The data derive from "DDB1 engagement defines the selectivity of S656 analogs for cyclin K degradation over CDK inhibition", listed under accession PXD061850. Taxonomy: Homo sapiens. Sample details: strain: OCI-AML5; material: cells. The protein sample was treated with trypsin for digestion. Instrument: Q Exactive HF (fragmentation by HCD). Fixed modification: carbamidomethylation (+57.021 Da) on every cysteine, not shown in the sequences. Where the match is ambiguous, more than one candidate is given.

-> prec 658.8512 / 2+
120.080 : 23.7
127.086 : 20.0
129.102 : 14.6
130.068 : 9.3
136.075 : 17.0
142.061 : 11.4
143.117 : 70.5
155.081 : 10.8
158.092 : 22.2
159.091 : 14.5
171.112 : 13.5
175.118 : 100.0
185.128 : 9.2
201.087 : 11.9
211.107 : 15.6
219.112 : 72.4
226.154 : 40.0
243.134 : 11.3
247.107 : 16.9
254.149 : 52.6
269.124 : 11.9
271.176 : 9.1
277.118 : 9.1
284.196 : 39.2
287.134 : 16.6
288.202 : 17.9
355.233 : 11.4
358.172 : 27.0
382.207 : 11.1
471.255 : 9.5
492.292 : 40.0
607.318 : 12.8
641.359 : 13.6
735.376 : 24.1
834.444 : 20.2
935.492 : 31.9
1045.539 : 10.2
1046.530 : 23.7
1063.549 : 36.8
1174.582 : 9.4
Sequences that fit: {"[Delta:H(2)C(2)]-VQQTVQDLFGR": 0.85, "something else": 0.15}
Modified residues: an acetaldehyde adduct on the N-terminus | Theoretical neutral mass: 1315.6884 Da | Error: -0.5 ppm | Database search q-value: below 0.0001 | Protein match: Stress-70 protein, mitochondrial (HSPA9, P38646) | Taxon: Homo sapiens | Order not shown by the fragments: V1-Q2, L8-G10
Annotated peaks: 175.12 -> y1, 254.15 -> b2, 226.15 -> a2, 492.29 -> y4, 1063.55 -> y9, 935.49 -> y8, 358.17 -> internal QQT, 735.38 -> y6, 120.08 -> imm(F), 1046.53 -> y9-NH3, 158.09 -> y1-NH3, 834.44 -> y7, 607.32 -> y5, 382.21 -> b3, 1045.54 -> y9-H2O, 1174.58 -> y10-NH3